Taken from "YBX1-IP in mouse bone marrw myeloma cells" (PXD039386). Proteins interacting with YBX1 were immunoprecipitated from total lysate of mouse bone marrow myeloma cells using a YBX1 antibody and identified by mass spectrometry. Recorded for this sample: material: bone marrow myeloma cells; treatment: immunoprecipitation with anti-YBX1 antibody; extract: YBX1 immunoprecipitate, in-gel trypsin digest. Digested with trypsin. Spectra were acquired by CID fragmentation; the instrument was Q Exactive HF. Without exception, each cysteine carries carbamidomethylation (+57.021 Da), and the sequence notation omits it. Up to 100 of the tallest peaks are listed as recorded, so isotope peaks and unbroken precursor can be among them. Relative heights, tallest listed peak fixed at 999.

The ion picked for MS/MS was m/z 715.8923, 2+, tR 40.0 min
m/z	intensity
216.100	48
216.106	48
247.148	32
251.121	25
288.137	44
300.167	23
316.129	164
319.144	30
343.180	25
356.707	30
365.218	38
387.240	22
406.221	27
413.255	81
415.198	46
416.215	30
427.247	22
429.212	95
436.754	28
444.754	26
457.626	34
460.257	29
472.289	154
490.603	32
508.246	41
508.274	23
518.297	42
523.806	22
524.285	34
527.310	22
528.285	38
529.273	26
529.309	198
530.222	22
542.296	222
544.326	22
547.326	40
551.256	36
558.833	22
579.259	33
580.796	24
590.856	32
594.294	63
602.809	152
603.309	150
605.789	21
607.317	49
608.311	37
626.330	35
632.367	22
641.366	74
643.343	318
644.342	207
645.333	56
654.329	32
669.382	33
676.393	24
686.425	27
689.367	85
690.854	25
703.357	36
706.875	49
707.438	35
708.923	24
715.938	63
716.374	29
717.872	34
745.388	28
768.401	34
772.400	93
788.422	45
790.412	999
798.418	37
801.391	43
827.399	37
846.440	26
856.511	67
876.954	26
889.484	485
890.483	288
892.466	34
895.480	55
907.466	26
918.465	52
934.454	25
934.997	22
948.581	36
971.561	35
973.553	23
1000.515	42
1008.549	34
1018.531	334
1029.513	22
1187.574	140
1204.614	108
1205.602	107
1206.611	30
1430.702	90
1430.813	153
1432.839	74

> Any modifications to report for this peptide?
No, none to report.

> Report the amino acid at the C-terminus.
Arginine [R].

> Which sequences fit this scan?
LIWEVFNGSLPR
Certainty: confident
Alternatives: none

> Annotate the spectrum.
288.137: internal-WE-28
316.129: internal-WE
413.255: b3
415.198: internal-WEV
429.212: internal-IWE
472.289: y4
524.285: b4-18
528.285: internal-IWEV
529.309: y5
542.296: b4
594.294: y10-17^2
602.809: y10^2
603.309: y10^2 13C
626.330: y6-17
641.366: b5
643.343: y6
644.342: y6 13C
772.400: y7-18
788.422: b6
790.412: y7
889.484: y8
890.483: y8 13C
1000.515: y9-18
1018.531: y9
1029.513: b9-17
1187.574: y10-17
1204.614: y10

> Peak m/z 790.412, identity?
For m/z 790.412, the assignment is y7: the last 7 residues (FNGSLPR), charge 1+.

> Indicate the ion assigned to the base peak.
m/z 790.412 represents y7, namely the last 7 residues (FNGSLPR), charge 1+.